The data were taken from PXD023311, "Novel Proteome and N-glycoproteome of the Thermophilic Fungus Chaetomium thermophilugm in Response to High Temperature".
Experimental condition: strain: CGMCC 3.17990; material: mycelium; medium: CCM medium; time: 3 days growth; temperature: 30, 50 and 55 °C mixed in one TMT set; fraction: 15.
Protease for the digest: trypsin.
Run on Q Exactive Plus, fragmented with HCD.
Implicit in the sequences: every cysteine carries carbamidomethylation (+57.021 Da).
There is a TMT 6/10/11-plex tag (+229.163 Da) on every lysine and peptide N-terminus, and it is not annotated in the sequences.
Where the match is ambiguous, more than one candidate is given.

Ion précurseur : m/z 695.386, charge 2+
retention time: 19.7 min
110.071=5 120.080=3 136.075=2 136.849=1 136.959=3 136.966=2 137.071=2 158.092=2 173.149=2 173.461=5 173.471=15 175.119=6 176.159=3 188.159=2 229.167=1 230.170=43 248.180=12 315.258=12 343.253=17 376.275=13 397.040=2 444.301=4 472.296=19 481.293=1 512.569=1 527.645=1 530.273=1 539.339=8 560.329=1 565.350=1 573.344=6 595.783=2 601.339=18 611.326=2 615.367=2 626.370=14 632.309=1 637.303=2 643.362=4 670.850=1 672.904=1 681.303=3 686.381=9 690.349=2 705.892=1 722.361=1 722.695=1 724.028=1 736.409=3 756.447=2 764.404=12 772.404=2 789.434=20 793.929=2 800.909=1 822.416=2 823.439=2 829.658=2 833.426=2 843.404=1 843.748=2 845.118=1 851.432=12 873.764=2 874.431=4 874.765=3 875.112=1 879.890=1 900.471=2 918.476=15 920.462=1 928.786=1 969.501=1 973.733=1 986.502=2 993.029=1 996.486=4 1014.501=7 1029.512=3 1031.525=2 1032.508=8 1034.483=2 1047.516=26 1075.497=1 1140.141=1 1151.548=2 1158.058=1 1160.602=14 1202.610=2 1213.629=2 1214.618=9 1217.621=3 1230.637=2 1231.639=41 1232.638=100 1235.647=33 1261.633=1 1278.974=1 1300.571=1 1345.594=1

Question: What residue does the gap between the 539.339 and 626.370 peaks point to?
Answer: The spacing of 87.031 matches serine (S), whose residue mass is 87.032.

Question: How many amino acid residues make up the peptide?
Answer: Residue count: 7.

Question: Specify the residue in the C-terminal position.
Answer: Lysine (K)

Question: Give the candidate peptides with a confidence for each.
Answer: LEEYSYK
Confidence: very strong, 99%

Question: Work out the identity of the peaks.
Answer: imm. Y 136.08; whole tag 230.17; a1 315.26; b1 343.25; y1 376.28; a2 444.30; b2 472.30; y2 539.34; a3 573.34; b3 601.34; y3 626.37; p-H2O 2+ 686.38; a4 736.41; b4 764.40; y4-NH3 772.40; y4 789.43; a5 823.44; b5-H2O 833.43; b5 851.43; y5-H2O 900.47; y5 918.48; a6 986.50; b6-H2O 996.49; b6 1014.50; y6-H2O 1029.51; y6 1047.52

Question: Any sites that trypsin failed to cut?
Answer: No site was missed.

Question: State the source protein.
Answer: AB hydrolase-1 domain-containing protein (CTHT_0024670, G0S5L4, Chaetomium thermophilum), residues 152 to 158.

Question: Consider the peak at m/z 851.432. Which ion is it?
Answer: The ion at m/z 851.432 is b5, corresponding to the first 5 residues (LEEYS), charge 1+.